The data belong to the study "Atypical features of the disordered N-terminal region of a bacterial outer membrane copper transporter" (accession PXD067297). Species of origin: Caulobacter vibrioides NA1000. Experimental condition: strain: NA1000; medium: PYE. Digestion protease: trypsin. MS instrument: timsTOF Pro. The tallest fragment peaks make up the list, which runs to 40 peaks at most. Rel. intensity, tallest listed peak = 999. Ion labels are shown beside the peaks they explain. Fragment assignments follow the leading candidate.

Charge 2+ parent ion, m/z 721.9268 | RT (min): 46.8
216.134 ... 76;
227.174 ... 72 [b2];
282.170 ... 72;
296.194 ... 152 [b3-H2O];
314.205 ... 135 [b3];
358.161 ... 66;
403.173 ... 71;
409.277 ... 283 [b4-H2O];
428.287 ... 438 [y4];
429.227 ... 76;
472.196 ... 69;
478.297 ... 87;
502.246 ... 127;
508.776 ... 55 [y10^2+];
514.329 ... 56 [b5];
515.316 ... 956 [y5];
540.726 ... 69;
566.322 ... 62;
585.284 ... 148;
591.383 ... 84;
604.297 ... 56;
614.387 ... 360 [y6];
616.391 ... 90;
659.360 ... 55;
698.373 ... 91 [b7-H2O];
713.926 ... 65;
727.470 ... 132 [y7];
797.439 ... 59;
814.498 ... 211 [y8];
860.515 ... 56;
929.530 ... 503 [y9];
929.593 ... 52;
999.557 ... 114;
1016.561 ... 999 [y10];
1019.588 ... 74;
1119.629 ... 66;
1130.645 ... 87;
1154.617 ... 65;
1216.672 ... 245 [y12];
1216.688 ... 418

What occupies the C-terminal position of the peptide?
K = lysine.

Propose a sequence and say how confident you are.
ILSISDSLVSPIAK (99%)

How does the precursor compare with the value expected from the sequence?
The theoretical value, m/z 721.9269, yields a relative error of -0.1 ppm.

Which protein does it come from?
Transcriptional regulator IolR (iolR, A0A0H3C954), residues 230 to 243.

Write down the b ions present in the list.
b2, b3 and b5.